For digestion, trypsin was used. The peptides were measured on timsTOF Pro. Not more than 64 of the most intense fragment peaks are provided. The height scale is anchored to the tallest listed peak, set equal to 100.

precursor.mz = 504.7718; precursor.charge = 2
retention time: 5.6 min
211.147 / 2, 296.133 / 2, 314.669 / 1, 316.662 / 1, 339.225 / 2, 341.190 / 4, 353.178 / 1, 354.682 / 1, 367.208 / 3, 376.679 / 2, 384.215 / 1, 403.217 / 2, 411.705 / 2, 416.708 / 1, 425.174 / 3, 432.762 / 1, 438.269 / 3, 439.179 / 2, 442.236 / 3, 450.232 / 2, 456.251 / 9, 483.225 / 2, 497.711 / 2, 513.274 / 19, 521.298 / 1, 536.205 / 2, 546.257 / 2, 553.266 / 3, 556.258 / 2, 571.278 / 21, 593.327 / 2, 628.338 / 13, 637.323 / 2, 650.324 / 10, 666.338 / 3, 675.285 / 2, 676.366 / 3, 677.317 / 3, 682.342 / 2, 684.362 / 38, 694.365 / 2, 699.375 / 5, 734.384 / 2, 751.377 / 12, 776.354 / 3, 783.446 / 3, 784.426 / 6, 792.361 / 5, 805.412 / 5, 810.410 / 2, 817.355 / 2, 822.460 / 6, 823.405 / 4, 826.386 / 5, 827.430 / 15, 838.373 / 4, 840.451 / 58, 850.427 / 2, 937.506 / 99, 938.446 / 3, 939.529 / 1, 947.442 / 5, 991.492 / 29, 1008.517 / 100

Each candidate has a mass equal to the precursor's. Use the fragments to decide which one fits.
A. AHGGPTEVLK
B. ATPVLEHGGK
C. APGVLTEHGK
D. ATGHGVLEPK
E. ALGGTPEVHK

Result: C, APGVLTEHGK.

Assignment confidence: secure
Peak identities: y_3 (341.190); b_8^2 (403.217); int. TEHG (425.174); b_5 (438.269); b_6-H2O (521.298); y_5-H2O (553.266); y_5 (571.278); y_6 (684.362); b_8 (805.412); y_8 (840.451); y_9 (937.506)